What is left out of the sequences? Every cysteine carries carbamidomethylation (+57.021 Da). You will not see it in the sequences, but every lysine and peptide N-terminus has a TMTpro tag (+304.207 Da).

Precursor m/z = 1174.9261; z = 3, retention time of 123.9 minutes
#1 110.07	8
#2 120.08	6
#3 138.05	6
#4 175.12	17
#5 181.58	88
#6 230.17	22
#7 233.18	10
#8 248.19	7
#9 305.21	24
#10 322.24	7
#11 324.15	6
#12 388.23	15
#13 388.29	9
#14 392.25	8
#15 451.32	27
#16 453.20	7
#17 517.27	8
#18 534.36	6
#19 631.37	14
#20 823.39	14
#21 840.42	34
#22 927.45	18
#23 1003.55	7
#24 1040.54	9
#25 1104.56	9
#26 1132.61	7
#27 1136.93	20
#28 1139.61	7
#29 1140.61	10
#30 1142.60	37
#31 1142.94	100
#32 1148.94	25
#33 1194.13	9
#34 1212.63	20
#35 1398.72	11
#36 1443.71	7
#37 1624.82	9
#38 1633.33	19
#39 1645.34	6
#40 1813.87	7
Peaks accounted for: y_7 840.42; tag ion 305.21; y_8 927.45; y_1 175.12; y_3 388.23; y_7-NH3 823.39; b_4-H3PO4 631.37; y_10 13C 1140.61; y_9 1040.54; b_1 392.25; y_4 517.27; y_10 1139.61; internal-PPEE 453.20; a_3 534.36; internal-PPE 324.15
Peptide call: SGLS(+79.97)LEELRIVEGQGQSSEVISPPEEVNR
Posterior probability: 70%
Next best: SGLSLEELRIVEGQGQSS(+79.97)EVISPPEEVNR (10%); SGLSLEELRIVEGQGQS(+79.97)SEVISPPEEVNR (5%)
Source protein: Kinesin-like protein KIF1B (Kif1b, Q60575)
Residues: 1054-1082
Taxon: Mus musculus

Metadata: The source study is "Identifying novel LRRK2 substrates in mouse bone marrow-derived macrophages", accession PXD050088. The biological material was derived from Mus musculus. The sample: material: bone marrow-derived macrophages. The protease used was trypsin. Tandem mass spectra were obtained on Orbitrap Eclipse by means of HCD fragmentation.